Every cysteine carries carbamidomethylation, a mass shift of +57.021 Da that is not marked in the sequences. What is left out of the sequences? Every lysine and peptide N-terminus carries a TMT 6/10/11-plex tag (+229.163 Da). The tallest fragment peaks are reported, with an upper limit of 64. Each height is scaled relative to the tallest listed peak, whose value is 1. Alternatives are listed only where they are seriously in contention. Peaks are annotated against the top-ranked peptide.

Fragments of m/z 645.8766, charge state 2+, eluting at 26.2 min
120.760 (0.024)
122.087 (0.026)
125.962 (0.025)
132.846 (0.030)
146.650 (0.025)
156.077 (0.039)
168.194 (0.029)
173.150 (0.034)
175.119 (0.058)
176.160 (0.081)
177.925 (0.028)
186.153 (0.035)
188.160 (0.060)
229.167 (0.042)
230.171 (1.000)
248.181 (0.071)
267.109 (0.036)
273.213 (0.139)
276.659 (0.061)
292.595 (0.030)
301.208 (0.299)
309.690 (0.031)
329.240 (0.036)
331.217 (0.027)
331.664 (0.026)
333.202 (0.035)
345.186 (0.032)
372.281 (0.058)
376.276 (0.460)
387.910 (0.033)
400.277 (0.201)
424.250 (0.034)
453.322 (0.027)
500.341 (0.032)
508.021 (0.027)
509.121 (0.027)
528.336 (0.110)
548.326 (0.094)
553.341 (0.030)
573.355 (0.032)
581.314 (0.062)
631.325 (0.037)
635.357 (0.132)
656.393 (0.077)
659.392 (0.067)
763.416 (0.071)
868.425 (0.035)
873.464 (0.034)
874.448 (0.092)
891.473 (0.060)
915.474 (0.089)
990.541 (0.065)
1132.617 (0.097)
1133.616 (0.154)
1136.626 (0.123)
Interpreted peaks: 376.276 = y1+; 548.326 = y3+; 635.357 = y4+; 763.416 = y5+; 891.473 = y6+; 990.541 = y7+; 301.208 = b1+; 400.277 = b2+; 528.336 = b3+; 656.393 = b4+; 915.474 = b7+; 873.464 = y6-H2O+; 874.448 = y6-NH3+; 273.213 = a1+; 372.281 = a2+; 500.341 = a3+; 230.171 = intact tag
Assignment: AVQQSGDK
Confidence in the match: 99%
Modifications: only the fixed ones
Mass error: +3.2 ppm
Intensity explained: 64%
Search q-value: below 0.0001
Measured neutral mass: 1289.739 Da

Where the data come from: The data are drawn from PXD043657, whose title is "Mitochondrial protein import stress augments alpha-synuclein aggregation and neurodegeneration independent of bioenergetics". The biological source of the sample is Mus musculus. Experimental condition: material: spinal cord, Triton X-100 insoluble fraction; extract: 0.5% Triton X-100 insoluble fraction. The protein sample was treated with trypsin for digestion. Instrument used: Orbitrap Fusion Lumos.